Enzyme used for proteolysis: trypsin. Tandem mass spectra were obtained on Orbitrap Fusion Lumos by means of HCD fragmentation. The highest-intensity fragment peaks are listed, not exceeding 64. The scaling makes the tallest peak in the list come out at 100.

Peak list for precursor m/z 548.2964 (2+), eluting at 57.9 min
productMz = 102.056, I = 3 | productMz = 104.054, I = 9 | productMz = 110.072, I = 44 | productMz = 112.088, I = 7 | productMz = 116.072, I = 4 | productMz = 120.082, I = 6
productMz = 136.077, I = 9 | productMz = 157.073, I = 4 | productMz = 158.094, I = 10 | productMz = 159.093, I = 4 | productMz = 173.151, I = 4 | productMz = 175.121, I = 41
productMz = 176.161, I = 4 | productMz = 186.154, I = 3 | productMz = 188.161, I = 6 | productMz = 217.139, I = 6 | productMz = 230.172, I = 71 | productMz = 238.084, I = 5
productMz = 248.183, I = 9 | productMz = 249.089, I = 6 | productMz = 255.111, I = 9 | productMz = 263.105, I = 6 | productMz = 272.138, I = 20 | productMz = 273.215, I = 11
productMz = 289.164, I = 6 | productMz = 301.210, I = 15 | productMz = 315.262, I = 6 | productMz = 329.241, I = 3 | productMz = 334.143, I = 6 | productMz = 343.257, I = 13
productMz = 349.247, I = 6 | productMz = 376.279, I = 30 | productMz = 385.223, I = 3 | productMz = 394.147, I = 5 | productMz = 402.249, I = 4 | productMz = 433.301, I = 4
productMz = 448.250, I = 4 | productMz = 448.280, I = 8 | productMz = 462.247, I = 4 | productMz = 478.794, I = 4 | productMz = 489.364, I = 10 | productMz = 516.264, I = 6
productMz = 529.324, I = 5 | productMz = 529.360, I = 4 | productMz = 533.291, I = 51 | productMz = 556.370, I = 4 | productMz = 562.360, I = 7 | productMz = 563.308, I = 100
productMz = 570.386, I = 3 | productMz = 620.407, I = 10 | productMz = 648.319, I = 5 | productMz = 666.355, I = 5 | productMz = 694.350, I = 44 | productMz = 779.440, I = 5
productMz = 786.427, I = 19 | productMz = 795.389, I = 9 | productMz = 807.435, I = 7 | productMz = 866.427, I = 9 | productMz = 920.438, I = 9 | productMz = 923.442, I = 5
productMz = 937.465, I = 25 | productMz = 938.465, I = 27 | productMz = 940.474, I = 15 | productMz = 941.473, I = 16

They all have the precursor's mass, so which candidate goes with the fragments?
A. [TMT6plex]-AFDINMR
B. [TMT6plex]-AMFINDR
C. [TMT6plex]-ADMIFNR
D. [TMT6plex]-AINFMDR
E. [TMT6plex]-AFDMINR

Answer: E, [TMT6plex]-AFDMINR. Matched b and y ions per candidate: 7 for A, 3 for B, 5 for C, 3 for D and 11 for E.

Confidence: 0.99
Labelled peaks: 104.054 = immonium M | 112.088 = immonium R-NH3 | 120.082 = immonium F | 158.094 = y1-NH3 | 175.121 = y1 | 230.172 = intact tag | 263.105 = internal FD | 272.138 = y2-NH3 | 273.215 = a1 | 289.164 = y2 | 301.210 = b1 | 385.223 = y3-NH3 | 394.147 = internal FDM | 402.249 = y3 | 448.280 = b2 | 516.264 = y4-NH3 | 533.291 = y4 | 563.308 = b3 | 648.319 = y5 | 666.355 = a4 | 694.350 = b4 | 779.440 = a5 | 795.389 = y6 | 807.435 = b5